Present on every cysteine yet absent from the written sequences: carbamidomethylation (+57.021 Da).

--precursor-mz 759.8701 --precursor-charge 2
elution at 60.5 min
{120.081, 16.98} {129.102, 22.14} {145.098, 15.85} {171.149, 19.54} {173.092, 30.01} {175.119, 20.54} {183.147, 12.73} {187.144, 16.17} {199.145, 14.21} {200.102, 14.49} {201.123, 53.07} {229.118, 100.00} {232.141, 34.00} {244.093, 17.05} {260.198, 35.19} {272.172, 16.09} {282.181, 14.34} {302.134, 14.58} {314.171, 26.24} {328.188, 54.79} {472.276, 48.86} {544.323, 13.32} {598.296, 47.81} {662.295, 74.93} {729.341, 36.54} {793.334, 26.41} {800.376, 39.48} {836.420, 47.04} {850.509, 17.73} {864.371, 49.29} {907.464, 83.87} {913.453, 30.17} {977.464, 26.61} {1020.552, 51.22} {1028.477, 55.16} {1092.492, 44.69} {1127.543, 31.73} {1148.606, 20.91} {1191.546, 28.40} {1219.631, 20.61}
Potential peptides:
  EVVVDLAMPM[Oxidation]ADGR | 0.98
Chemical formula: C63H107N17O22S2
Monoisotopic mass: 1517.7218 Da
Precursor error: +2.5 ppm
Matched intensity: 54%
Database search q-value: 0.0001
Annotation: 175.119 y1 | 201.123 a2 | 229.118 b2 | 232.141 y2 | 244.093 int(ADG) | 314.171 int(VVD) | 328.188 b3 | 598.296 y6-CH4SO | 662.295 y6 | 793.334 y7 | 800.376 y8-CH4SO | 864.371 y8 | 913.453 y9-CH4SO | 977.464 y9 | 1028.477 y10-CH4SO | 1092.492 y10 | 1191.546 y11

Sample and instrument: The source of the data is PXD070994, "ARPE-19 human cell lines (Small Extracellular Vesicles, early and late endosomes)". Species sampled: Homo sapiens. Sample conditions: strain: ARPE-19; material: late endosomes; genotype: wild type. Enzymatic digestion was performed using trypsin. Instrument | Q Exactive HF.